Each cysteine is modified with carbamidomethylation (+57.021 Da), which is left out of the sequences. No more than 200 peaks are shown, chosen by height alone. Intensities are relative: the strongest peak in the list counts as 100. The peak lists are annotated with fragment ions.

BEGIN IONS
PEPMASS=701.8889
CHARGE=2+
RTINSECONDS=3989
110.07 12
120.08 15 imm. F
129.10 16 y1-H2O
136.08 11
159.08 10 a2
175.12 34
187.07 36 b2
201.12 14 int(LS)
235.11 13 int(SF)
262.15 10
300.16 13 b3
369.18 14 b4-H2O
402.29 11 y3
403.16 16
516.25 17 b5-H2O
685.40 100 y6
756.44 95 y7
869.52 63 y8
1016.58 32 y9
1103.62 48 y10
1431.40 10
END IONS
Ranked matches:
- DALSFLAPADRVK	0.99
Mods: none; Calculated mass: 1401.7616 Da; Precursor error: +1.2 ppm; Matched intensity: 84%; Bonds covered: 7 of 12; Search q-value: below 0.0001

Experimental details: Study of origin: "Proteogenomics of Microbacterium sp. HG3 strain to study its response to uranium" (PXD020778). Sample from Microbacterium sp. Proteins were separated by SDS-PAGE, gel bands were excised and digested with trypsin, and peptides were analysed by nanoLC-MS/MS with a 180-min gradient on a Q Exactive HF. Recorded for this sample: strain: HG3. Enzyme used for proteolysis: trypsin. Instrument = Q Exactive HF.